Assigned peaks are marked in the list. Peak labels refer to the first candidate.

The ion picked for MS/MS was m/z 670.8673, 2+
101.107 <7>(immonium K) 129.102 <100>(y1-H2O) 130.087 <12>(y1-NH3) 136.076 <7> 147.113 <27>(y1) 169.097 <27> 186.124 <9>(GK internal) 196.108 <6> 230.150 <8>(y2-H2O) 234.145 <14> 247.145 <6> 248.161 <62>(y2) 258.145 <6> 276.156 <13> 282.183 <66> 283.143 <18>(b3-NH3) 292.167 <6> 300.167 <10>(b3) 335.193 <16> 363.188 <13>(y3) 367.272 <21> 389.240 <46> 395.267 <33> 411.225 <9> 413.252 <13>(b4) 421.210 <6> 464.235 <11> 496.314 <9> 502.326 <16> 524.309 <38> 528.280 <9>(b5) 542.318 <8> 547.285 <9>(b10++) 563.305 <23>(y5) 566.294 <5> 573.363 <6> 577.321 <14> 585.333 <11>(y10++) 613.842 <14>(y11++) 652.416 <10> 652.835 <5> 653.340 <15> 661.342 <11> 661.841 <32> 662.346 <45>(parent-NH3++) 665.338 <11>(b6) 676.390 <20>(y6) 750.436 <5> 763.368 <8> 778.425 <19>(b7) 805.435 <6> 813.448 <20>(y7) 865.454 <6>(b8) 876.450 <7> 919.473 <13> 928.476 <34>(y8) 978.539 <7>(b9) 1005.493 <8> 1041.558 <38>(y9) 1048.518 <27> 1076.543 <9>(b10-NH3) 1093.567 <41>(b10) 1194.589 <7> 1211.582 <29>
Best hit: NGKIDHISIDTK [very strong, 99%]
PTMs: none
Formula: C57H97N17O20
Precursor error: +7.8 ppm
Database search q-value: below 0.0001
Source protein: CBS domain Related protein (MMP0420, Q6M051)
Location: 244-255
Taxon: Methanococcus maripaludis
Observed mass: 1339.720 Da
Residues whose order the peaks leave open: none
Likely also present: KYENEVLETSK/2 at m/z 670.34, with 234.145 = y2, 292.167 = b2, 335.193 = y3, 421.210 = b3, 464.235 = y4, 577.321 = y5, 763.368 = b6, 805.435 = y7, 876.450 = b7, 919.473 = y8, 1005.493 = b8, 1048.518 = y9, 1211.582 = y10

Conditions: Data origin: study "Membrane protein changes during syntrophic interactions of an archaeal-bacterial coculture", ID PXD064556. Organisms in this study: Nitratidesulfovibrio vulgaris str. Hildenborough and Methanococcus maripaludis S2. Sample details: treatment: monoculture; material: whole cells; medium: CCMA medium, anaerobic, 37 °C; time: stationary phase. The enzyme used for digestion was trypsin. Note that the data were acquired on Orbitrap Exploris 480 with HCD fragmentation.